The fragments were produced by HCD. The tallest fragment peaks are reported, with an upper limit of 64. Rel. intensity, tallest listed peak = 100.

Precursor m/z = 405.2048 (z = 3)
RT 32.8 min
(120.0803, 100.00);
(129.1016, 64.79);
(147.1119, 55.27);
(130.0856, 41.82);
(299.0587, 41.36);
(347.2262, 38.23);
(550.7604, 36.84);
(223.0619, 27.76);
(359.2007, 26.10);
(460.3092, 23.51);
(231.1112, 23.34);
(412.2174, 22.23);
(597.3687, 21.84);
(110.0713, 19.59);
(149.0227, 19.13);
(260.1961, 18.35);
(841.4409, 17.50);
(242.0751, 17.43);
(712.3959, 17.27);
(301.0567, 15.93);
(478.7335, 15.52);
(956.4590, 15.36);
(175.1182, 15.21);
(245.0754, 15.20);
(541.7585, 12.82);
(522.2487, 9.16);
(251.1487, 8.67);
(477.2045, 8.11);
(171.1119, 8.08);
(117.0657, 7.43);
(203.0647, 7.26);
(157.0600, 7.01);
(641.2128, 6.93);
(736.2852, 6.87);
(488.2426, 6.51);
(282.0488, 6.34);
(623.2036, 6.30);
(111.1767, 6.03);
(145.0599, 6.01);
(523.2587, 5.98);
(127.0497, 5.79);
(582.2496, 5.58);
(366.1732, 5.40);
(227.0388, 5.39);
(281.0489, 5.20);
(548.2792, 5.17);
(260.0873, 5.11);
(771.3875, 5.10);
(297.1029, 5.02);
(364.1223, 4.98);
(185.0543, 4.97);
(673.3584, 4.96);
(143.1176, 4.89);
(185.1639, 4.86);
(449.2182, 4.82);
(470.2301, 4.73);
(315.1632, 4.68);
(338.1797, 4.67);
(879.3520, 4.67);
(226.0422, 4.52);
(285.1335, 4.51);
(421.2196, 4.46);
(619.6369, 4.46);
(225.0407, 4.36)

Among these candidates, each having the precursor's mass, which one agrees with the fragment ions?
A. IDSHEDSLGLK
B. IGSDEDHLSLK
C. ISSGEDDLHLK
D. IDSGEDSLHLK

Selected: B, IGSDEDHLSLK. Matching the b and y ions to the spectrum gives 4 for A, 13 for B, 3 for C and 7 for D.

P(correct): 99%
Fragment matches:
| m/z | ion |
|---|---|
| 129.1016 | y1-H2O |
| 147.1119 | y1 |
| 130.0856 | y1-NH3 |
| 347.2262 | y3 |
| 550.7604 | y10^2+ |
| 460.3092 | y4 |
| 412.2174 | y7-H2O^2+ |
| 597.3687 | y5 |
| 110.0713 | imm. H |
| 260.1961 | y2 |
| 841.4409 | y7 |
| 242.0751 | internal-GSD-H2O |
| 712.3959 | y6 |
| 478.7335 | y8^2+ |
| 956.4590 | y8 |
| 245.0754 | internal-DE |
| 541.7585 | y10-H2O^2+ |
| 522.2487 | y9^2+ |
| 251.1487 | internal-HL |
| 171.1119 | b2 |
| 117.0657 | internal-GS-CO |
| 203.0647 | internal-SD |
| 736.2852 | b7-H2O |
| 145.0599 | internal-GS |
| 127.0497 | internal-GS-H2O |
| 366.1732 | internal-DHL |
| 260.0873 | internal-GSD |
| 185.0543 | internal-SD-H2O |
| 143.1176 | a2 |
| 338.1797 | internal-HLS |
| 421.2196 | y7^2+ |